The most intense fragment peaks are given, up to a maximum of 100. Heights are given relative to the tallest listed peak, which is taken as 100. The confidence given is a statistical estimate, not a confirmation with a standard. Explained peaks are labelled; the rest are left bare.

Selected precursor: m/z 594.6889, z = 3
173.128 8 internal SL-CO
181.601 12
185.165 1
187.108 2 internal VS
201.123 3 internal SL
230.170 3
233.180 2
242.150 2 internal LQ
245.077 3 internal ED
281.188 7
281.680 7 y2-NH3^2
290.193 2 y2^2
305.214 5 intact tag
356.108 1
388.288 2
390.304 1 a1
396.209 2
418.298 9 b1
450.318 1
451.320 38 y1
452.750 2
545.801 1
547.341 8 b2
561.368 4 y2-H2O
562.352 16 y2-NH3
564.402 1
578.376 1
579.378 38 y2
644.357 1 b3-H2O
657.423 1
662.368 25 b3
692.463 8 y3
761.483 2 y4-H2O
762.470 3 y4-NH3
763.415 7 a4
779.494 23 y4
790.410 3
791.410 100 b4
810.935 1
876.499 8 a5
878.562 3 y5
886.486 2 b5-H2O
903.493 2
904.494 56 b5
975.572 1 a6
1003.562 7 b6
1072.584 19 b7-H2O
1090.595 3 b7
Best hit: (+304.21)-LEDELVSLQK(+304.21) [99%]
Modified residues: a TMTpro tag on the N-terminus and a TMTpro tag on K10
Precursor mass error: +1.0 ppm
Matched intensity: 90%
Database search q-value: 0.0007
Protein's organism: Mus musculus
Observed mass: 1781.045 Da
Residues the ladder does not order: none

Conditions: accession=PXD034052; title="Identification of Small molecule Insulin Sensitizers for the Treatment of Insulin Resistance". Source organism: Mus musculus. Experimental condition: multiplex: pooled TMTpro-16plex channels of mixed experimental conditions. Digestion was done with trypsin. Spectra from Orbitrap Eclipse, fragmentation method HCD.